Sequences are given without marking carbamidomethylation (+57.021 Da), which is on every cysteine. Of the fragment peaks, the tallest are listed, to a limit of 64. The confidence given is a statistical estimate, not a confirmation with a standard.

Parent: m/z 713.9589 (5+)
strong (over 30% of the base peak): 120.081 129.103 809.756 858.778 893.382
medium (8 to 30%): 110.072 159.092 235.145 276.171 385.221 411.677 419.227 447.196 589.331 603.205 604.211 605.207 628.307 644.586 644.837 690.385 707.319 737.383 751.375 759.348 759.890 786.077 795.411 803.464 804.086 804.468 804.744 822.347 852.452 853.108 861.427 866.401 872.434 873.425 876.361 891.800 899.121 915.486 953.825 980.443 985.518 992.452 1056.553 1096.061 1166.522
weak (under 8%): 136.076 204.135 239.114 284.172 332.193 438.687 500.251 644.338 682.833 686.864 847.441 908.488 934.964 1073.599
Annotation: y2 at 284.172, y3 at 385.221, y4 at 500.251, y5 at 628.307, y6 at 759.348, y7 at 872.434, y8 at 985.518, y9 at 1056.553, y13²⁺ at 751.375, y20³⁺ at 786.077, y21³⁺ at 809.756, y22³⁺ at 858.778, y23³⁺ at 891.800, y24³⁺ at 915.486, y25³⁺ at 953.825, b2 at 276.171, b6 at 707.319, b7 at 822.347, b7²⁺ at 411.677, b8 at 893.382, b8²⁺ at 447.196, b9 at 992.452, b16²⁺ at 934.964, y1-H2O at 129.103, b8-NH3 at 876.361, b8-NH3²⁺ at 438.687, internal-TH at 239.114, immonium H at 110.072, immonium F at 120.081
Suggested sequence: FKDMNADAVFAFQLRNPVHNGHALLMQDTHK
Chance of being right: 0.99
Modified residues: none; Chemical formula: C158H241N47O44S2; Monoisotopic mass: 3564.7507 Da; Matched intensity: 60%; Cleavages seen: 17 of 30; Source protein: Bifunctional 3'-phosphoadenosine 5'-phosphosulfate synthase 1 (PAPSS1, O43252); Measured neutral mass: 3564.758 Da; Order not shown by the fragments: F1-K2, D3-A6, F12-N16, P17-V18, H19-H22, H30-K31

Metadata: This one is from Homo sapiens. Digestion of the proteins employed trypsin. Fragmentation | HCD.